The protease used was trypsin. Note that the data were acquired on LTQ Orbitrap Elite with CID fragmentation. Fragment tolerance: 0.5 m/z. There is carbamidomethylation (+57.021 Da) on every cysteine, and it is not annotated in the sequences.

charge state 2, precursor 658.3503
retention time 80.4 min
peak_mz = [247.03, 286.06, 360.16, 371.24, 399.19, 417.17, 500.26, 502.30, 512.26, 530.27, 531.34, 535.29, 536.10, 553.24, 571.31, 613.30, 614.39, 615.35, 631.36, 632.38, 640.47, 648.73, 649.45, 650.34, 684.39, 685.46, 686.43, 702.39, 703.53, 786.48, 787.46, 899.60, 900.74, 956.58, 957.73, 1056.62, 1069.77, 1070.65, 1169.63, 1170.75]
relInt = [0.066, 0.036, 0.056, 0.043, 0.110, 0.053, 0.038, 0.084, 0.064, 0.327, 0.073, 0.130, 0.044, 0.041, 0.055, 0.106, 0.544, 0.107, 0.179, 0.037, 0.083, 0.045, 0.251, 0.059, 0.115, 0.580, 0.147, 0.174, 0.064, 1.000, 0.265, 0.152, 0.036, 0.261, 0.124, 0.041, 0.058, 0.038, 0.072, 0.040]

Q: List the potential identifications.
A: MDLGLTAPQEIK (confident, 99%)

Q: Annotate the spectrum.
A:
614.39: y5+
685.46: y6+
786.48: y7+
899.60: y8+
956.58: y9+
1069.77: y10+
535.29: y10++
247.03: b2+
360.16: b3+
417.17: b4+
530.27: b5+
631.36: b6+
702.39: b7+
1056.62: b10+
1169.63: b11+
371.24: y3-H2O+
500.26: y4-NH3+
399.19: b4-H2O+
512.26: b5-H2O+
613.30: b6-H2O+
684.39: b7-H2O+
502.30: a5+
649.45: prec-H2O++
531.34: b5+ M+1
615.35: y5+ M+1
632.38: b6+ M+1
686.43: y6+ M+1
703.53: b7+ M+1
787.46: y7+ M+1
900.74: y8+ M+1
957.73: y9+ M+1
1070.65: y10+ M+1
1170.75: b11+ M+1

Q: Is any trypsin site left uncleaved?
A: No.

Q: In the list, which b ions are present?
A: b2, b3, b4, b5, b6, b7, b10 and b11.

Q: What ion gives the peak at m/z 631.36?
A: The signal at m/z 631.36 is annotated b6+: the first 6 residues (MDLGLT), charge 1+.

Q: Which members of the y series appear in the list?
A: y5, y6, y7, y8, y9 and y10.